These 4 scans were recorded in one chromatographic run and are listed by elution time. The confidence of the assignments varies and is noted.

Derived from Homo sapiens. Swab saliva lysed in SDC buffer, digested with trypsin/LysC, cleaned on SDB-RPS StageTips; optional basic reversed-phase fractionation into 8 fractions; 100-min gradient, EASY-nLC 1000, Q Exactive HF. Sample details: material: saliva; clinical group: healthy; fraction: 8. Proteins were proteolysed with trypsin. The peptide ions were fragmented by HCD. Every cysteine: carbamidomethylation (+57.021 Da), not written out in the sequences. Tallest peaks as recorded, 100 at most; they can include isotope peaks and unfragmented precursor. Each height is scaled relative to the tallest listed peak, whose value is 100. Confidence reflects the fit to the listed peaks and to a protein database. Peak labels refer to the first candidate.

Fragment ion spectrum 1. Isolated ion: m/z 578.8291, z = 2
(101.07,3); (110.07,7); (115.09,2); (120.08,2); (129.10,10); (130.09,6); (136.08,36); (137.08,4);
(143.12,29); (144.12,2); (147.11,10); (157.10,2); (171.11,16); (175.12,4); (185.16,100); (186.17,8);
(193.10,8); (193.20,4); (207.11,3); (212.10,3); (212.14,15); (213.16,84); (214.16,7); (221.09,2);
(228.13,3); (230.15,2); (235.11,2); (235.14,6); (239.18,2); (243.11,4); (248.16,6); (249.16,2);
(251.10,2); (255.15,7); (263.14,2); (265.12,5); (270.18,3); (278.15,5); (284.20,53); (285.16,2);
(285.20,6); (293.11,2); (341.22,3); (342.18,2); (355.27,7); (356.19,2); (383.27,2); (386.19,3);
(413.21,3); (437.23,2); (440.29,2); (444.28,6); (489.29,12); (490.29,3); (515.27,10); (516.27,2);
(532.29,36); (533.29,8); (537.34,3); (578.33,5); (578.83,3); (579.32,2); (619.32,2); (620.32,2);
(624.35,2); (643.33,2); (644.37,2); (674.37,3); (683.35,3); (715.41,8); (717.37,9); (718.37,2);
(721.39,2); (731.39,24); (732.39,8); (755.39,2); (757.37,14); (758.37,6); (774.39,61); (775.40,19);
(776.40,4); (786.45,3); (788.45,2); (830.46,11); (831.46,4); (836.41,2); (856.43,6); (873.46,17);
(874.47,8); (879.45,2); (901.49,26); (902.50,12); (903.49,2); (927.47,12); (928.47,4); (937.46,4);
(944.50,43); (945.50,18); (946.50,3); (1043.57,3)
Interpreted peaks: y1 = 147.11; y2 = 278.15; y4 = 532.29; y6 = 717.37; y7 = 774.39; y8 = 873.46; y8^2+ = 437.23; y9 = 944.50; y10 = 1043.57; b2 = 213.16; b3 = 284.20; b4 = 383.27; b5 = 440.29; y1-18 = 129.10; y1-17 = 130.09; y4-17 = 515.27; y5-17 = 643.33; y7-17 = 757.37; y8-17 = 856.43; y9-17 = 927.47; a2 = 185.16; a4 = 355.27; precursor^2+ = 578.83; int. VA-28 = 143.12; int. VG = 157.10; int. VA = 171.11; int. AVG = 228.13; int. GGQ = 243.11; int. PR(+0.98) = 255.15; int. VAV = 270.18; int. AVGG = 285.16; int. VGGQ = 342.18; int. PR(+0.98)M = 386.19; immonium Q = 101.07; int. VA-28 13C = 144.12; a2 13C = 186.17; b2 13C = 214.16; b3 13C = 285.20; y4-17 13C = 516.27; y4 13C = 533.29; y6 13C = 718.37; y7-17 13C = 758.37; y7 13C = 775.40; y7 13C2 = 776.40; y8 13C = 874.47; y9-17 13C = 928.47; y9 13C = 945.50; y9 13C2 = 946.50
Leading candidate: LVAVGGQPR(+0.98)MK
Probability: 0.80
Next best: LVAVGGQ(+0.98)PRMK, probability 0.15
The doubt is over which residue is modified.

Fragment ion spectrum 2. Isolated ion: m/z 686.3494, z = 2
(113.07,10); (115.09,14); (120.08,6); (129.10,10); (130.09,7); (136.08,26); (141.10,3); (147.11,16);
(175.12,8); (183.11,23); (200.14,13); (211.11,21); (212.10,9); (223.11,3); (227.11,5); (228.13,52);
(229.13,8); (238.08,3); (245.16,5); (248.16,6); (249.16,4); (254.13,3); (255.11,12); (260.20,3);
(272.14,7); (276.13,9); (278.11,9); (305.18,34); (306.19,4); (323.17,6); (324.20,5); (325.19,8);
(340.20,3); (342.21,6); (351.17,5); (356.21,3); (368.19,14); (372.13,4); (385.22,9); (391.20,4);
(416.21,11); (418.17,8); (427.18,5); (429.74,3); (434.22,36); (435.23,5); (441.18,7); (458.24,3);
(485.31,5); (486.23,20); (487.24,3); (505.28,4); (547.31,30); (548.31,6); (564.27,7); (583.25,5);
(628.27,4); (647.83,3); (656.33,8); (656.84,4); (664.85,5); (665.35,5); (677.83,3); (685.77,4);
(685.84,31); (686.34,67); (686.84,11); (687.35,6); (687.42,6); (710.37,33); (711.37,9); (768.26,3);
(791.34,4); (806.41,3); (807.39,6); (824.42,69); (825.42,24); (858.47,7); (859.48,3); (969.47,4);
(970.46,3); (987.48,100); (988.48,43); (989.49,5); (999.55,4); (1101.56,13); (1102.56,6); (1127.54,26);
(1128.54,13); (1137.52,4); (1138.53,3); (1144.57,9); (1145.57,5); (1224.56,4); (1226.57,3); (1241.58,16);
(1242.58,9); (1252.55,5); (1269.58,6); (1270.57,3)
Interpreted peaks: y1 = 147.11; y2 = 248.16; y3 = 305.18; y4 = 434.22; y5 = 547.31; y6 = 710.37; y7 = 824.42; y8 = 987.48; y9 = 1144.57; b2 = 228.13; b3 = 385.22; y1-18 = 129.10; y1-17 = 130.09; y4-18 = 416.21; y7-18 = 806.41; y8-18 = 969.47; y8-17 = 970.46; y9-17 = 1127.54; y9-17^2+ = 564.27; y10-17 = 1241.58; b2-17 = 211.11; b3-17 = 368.19; a2 = 200.14; precursor-17^2+ = 677.83; int. NR(+0.98) = 272.14; int. YN = 278.11; int. NYI = 391.20; int. YNY = 441.18; immonium Y = 136.08; y3 13C = 306.19; y4 13C = 435.23; y5 13C = 548.31; y6 13C = 711.37; y7 13C = 825.42; y8 13C = 988.48; y8 13C2 = 989.49; y9-17 13C = 1128.54; y9 13C = 1145.57; y10-17 13C = 1242.58
Leading candidate: LNR(+0.98)YNYIEGTK
Probability: 0.99
Theoretical neutral mass: 1370.6830 Da
Order taken from the database: L1-N2

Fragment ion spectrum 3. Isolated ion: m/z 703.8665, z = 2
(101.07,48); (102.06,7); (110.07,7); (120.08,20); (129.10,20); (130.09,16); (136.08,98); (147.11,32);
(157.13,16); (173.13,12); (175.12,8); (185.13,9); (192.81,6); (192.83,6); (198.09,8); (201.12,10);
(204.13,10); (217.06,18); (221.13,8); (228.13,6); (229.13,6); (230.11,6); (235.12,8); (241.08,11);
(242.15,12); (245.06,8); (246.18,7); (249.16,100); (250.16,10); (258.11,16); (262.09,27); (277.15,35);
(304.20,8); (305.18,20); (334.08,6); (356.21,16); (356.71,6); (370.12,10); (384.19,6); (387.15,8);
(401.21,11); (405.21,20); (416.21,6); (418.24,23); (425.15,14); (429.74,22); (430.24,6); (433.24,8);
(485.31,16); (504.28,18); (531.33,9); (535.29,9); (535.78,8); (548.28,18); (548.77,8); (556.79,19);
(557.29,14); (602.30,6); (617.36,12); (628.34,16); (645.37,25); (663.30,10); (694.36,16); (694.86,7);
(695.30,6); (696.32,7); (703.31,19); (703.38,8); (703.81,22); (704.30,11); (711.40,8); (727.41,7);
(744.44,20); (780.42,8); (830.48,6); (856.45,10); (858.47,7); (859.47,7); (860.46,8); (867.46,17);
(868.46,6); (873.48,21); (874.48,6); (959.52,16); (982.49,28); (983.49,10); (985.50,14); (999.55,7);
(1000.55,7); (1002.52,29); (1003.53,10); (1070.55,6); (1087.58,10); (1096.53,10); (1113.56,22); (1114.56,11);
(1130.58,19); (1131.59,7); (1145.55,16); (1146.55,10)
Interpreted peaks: y1 = 147.11; y3 = 418.24; y4 = 531.33; y5 = 645.37; y6 = 744.44; y7 = 873.48; y8 = 1002.52; y9 = 1130.58; b2 = 277.15; b3 = 405.21; b5 = 663.30; y1-18 = 129.10; y1-17 = 130.09; y3-17 = 401.21; y5-17 = 628.34; y6-17 = 727.41; y7-17 = 856.45; y8-17 = 985.50; y9-17 = 1113.56; y9-18^2+ = 556.79; a2 = 249.16; int. NI = 228.13; int. QE-28 = 230.11; int. LQ = 242.15; int. QE = 258.11; int. QEE = 387.15; immonium Q = 101.07; immonium E = 102.06; immonium Y = 136.08; a2 13C = 250.16; y9-18^2+ 13C = 557.29; y7 13C = 874.48; y8 13C = 1003.53; y9-17 13C = 1114.56; y9 13C = 1131.59
Leading candidate: YLQEEVNIN(+0.98)RK
Probability: 0.95
Next best: YLQEEVNINR(+0.98)K, probability 0.05
The doubt is over which residue is modified.
Theoretical neutral mass: 1405.7201 Da
Order taken from the database: Y1-L2, N9-R10

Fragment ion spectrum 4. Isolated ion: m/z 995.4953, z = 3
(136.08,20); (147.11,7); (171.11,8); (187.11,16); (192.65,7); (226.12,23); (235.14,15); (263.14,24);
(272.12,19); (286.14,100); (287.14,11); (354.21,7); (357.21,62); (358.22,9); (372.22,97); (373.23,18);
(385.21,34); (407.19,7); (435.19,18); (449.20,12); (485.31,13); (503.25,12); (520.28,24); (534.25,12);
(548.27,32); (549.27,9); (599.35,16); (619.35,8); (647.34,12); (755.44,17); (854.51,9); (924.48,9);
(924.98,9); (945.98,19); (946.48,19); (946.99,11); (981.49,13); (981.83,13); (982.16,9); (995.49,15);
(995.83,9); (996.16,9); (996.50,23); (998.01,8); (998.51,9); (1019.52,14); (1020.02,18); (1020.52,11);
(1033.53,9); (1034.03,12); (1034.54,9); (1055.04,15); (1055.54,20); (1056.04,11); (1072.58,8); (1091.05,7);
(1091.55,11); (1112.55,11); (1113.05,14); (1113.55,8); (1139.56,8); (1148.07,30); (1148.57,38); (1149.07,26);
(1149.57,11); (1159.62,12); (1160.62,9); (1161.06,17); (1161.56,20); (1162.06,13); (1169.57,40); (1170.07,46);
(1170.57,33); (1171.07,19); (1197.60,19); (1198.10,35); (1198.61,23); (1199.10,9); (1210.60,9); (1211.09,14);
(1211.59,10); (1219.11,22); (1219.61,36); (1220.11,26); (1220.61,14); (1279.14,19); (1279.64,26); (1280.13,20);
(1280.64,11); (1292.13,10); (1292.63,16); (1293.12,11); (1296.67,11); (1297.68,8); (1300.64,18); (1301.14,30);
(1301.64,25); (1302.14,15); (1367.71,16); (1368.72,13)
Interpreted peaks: y1 = 147.11; y3 = 372.22; y4 = 485.31; y5 = 599.35; y7 = 755.44; y8 = 854.51; y10 = 1072.58; y11 = 1159.62; y12 = 1296.67; y13 = 1367.71; y18^2+ = 945.98; y19^2+ = 1019.52; y20^2+ = 1055.04; y21^2+ = 1112.55; y22^2+ = 1169.57; y23^2+ = 1219.11; y24^2+ = 1300.64; b2 = 171.11; b3 = 286.14; b4 = 385.21; b5 = 548.27; b6 = 647.34; y3-18 = 354.21; y22-17^2+ = 1161.06; y23-17^2+ = 1210.60; y24-17^2+ = 1292.13; a4 = 357.21; a5 = 520.28; a6 = 619.35; precursor^3+ = 995.49; int. PQ = 226.12; int. VY-28 = 235.14; int. VY = 263.14; int. GDV = 272.12; int. GDVY = 435.19; int. HR(+0.98)AH = 503.25; immonium Y = 136.08; b3 13C = 287.14; a4 13C = 358.22; y3 13C = 373.23; b5 13C = 549.27; y18^2+ 13C = 946.48; y18^2+ 13C2 = 946.99; precursor^3+ 13C = 995.83; precursor^3+ 13C2 = 996.16; precursor^3+ 13C3 = 996.50; y19^2+ 13C = 1020.02; y19^2+ 13C2 = 1020.52; y20^2+ 13C = 1055.54; y20^2+ 13C2 = 1056.04; y21^2+ 13C = 1113.05; y21^2+ 13C2 = 1113.55; y11 13C = 1160.62; y22-17^2+ 13C = 1161.56; y22-17^2+ 13C2 = 1162.06; y22^2+ 13C = 1170.07; y22^2+ 13C2 = 1170.57; y22^2+ 13C3 = 1171.07; y23-17^2+ 13C = 1211.09; y23-17^2+ 13C2 = 1211.59; y23^2+ 13C = 1219.61; y23^2+ 13C2 = 1220.11; y23^2+ 13C3 = 1220.61; y24-17^2+ 13C = 1292.63; y24-17^2+ 13C2 = 1293.12; y12 13C = 1297.68; y24^2+ 13C = 1301.14; y24^2+ 13C2 = 1301.64; y24^2+ 13C3 = 1302.14; y13 13C = 1368.72
Leading candidate: LGDVYVNDAFGTAHR(+0.98)AHSSMVGVNLPQK
Probability: 0.99
Theoretical neutral mass: 2983.4610 Da
Order taken from the database: L1-G2, G11-R15, S19-M20, G22-V23, P26-Q27